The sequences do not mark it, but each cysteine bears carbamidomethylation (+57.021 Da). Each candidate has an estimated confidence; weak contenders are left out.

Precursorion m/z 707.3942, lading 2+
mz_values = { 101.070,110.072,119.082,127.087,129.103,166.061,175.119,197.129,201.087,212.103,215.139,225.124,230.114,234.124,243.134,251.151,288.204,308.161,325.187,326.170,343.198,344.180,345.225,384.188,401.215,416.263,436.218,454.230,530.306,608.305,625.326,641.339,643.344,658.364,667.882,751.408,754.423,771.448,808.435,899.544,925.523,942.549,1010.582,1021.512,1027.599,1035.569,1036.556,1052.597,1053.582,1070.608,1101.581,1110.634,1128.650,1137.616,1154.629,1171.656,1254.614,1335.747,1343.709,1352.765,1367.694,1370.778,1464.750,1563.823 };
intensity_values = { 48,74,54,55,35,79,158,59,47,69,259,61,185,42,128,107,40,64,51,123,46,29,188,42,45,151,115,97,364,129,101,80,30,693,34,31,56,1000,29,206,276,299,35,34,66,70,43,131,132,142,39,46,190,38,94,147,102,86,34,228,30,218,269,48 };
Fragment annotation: imm(Q) (101.070) | y1 (175.119) | TQ-H2O internal (212.103) | a2 (215.139) | b2-H2O (225.124) | TQ internal (230.114) | b2 (243.134) | y2 (288.204) | LTQ-H2O internal (325.187) | b3-H2O (326.170) | LTQ internal (343.198) | b3 (344.180) | y3 (345.225) | TQK(carb) internal (401.215) | y4 (416.263) | b4-H2O (454.230) | y5 (530.306) | b5-H2O (625.326) | y6-NH3 (641.339) | b5 (643.344) | y6 (658.364) | y7-NH3 (754.423) | y7 (771.448) | y8-NH3 (925.523) | y8 (942.549) | y9-NH3 (1053.582) | y9 (1070.608) | y10-NH3 (1154.629) | y10 (1171.656)
Possible identities:
1) ELTQK(carb)LQNAGIR, 0.90
Elemental formula: C59H104N20O20; Monoisotopic mass: 1412.7736 Da; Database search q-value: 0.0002

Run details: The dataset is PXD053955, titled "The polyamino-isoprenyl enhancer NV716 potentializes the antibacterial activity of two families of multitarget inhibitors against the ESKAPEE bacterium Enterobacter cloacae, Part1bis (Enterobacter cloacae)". Source species: Enterobacter cloacae. Sample conditions: strain: ATCC 23355; material: cell lysate; extract: streptavidin enrichment of click-labelled proteins. Cleavage enzyme: trypsin. The measurements were made on Q Exactive Plus. Fragment peaks have been charge-reduced to 1+ wherever their charge could be determined.